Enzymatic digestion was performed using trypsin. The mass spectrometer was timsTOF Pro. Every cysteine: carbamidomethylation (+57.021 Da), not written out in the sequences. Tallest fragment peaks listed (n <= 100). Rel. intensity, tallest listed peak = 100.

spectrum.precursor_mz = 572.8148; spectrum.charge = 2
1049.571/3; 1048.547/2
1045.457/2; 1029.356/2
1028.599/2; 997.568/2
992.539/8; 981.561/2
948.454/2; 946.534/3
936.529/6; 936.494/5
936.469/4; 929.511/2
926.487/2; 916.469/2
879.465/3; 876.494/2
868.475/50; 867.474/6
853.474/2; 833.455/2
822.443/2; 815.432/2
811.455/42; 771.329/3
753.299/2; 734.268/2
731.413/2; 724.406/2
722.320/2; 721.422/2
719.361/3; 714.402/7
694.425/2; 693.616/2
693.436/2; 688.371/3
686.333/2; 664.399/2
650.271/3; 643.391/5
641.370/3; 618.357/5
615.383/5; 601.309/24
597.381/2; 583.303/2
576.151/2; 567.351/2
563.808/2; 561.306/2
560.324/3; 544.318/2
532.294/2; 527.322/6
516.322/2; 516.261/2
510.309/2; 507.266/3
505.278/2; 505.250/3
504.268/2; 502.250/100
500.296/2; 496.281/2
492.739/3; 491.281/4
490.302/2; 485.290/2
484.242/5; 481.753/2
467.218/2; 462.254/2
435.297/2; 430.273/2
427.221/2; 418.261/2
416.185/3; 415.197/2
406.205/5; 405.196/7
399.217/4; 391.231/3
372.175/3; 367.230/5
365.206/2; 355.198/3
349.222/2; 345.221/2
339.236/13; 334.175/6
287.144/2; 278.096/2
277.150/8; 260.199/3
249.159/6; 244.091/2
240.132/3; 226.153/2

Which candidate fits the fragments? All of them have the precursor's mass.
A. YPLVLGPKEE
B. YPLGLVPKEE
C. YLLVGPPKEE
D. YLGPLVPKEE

Option: D; peptide: YLGPLVPKEE.

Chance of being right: 99%
Fragment annotation: PK internal (226.153), a2 (249.159), b2 (277.150), b3 (334.175), PKE internal (355.198), GPLV internal (367.230), y3 (405.196), y4-H2O (484.242), y9++ (491.281), y4 (502.250), b5 (544.318), precursor-H2O++ (563.808), y5-H2O (583.303), y5 (601.309), PLVPKE internal (664.399), y6 (714.402), y7 (811.455), y8 (868.475), y9 (981.561), b9 (997.568)